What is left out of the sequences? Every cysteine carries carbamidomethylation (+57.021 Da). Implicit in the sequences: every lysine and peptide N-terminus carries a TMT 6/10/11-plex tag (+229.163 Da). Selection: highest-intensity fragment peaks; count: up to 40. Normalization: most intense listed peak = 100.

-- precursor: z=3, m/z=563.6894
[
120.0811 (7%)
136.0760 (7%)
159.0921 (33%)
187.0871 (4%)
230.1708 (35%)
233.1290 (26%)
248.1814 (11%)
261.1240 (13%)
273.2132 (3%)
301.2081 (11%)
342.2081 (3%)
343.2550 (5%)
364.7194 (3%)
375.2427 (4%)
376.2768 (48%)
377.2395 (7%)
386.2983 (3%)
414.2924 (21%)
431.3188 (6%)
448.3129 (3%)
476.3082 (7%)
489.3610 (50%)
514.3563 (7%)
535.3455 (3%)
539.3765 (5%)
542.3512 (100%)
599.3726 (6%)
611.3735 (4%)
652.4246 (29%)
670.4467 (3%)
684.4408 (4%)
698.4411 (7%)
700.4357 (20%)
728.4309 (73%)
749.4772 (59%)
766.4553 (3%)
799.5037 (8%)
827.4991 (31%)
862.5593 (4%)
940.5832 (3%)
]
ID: ALQWVIPYIK
ID confidence: almost certain, 99%
PTMs: only the fixed ones
Molecular formula: C78[13C]8H135N15[15N]2O17
Calculated monoisotopic mass: 1688.0431 Da
Mass error: +1.9 ppm
Bond coverage: 9 of 9
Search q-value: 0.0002
Precursor neutral mass: 1688.046 Da
Fragment ions:
376.2768 y1
489.3610 y2
652.4246 y3
749.4772 y4
375.2427 y4++
862.5593 y5
301.2081 b1
414.2924 b2
542.3512 b3
728.4309 b4
827.4991 b5
940.5832 b6
273.2132 a1
386.2983 a2
514.3563 a3
700.4357 a4
799.5037 a5
233.1290 int(PY-CO)
261.1240 int(PY)
136.0760 imm. Y
159.0921 imm. W
230.1708 cleaved tag

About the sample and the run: Sampled organism(s): Mus musculus. Digestion: trypsin. MS instrument: Orbitrap Fusion Lumos.